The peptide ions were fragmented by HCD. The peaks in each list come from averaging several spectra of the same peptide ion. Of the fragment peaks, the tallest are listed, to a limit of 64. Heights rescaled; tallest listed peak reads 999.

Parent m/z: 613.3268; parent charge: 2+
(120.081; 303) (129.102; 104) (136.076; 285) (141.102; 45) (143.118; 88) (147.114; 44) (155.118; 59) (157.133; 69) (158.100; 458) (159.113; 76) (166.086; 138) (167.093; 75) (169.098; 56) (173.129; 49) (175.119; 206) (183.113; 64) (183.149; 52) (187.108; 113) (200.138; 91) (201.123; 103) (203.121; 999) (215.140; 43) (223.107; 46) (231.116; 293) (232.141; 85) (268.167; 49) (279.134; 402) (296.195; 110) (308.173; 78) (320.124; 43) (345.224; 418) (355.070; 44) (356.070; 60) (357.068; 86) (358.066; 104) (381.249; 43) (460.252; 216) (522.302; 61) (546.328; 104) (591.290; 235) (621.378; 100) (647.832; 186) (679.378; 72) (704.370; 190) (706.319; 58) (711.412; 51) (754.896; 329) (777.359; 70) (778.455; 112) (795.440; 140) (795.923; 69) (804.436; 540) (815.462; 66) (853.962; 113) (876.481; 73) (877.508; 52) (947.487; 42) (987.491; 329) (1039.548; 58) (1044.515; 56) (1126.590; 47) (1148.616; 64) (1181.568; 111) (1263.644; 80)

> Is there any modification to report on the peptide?
Nope.

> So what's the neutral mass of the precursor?
Applying (m/z − 1.00728) × 2 yields 1224.639 Da.

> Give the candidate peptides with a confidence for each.
VSYSDKPLGLF
Match probability: 99%

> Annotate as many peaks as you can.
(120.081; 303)[Imm-F] (129.102; 104)[?] (136.076; 285)[Imm-Y] (141.102; 45)[?] (143.118; 88)[?] (147.114; 44)[?] (155.118; 59)[?] (157.133; 69)[?] (158.100; 458)[?] (159.113; 76)[a2] (166.086; 138)[y1] (167.093; 75)[?] (169.098; 56)[b2-18] (173.129; 49)[?] (175.119; 206)[?] (183.113; 64)[?] (183.149; 52)[?] (187.108; 113)[b2] (200.138; 91)[?] (201.123; 103)[?] (203.121; 999)[?] (215.140; 43)[?] (223.107; 46)[?] (231.116; 293)[?] (232.141; 85)[?] (268.167; 49)[?] (279.134; 402)[?] (296.195; 110)[?] (308.173; 78)[?] (320.124; 43)[?] (345.224; 418)[?] (355.070; 44)[?] (356.070; 60)[?] (357.068; 86)[?] (358.066; 104)[?] (381.249; 43)[?] (460.252; 216)[?] (522.302; 61)[?] (546.328; 104)[y5] (591.290; 235)[?] (621.378; 100)[?] (647.832; 186)[?] (679.378; 72)[?] (704.370; 190)[?] (706.319; 58)[?] (711.412; 51)[?] (754.896; 329)[?] (777.359; 70)[?] (778.455; 112)[?] (795.440; 140)[?] (795.923; 69)[?] (804.436; 540)[?] (815.462; 66)[?] (853.962; 113)[?] (876.481; 73)[y8] (877.508; 52)[?] (947.487; 42)[b9] (987.491; 329)[?] (1039.548; 58)[y9] (1044.515; 56)[?] (1126.590; 47)[y10] (1148.616; 64)[?] (1181.568; 111)[?] (1263.644; 80)[?]

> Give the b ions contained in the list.
b2 and b9.

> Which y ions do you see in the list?
y1, y5, y8, y9 and y10.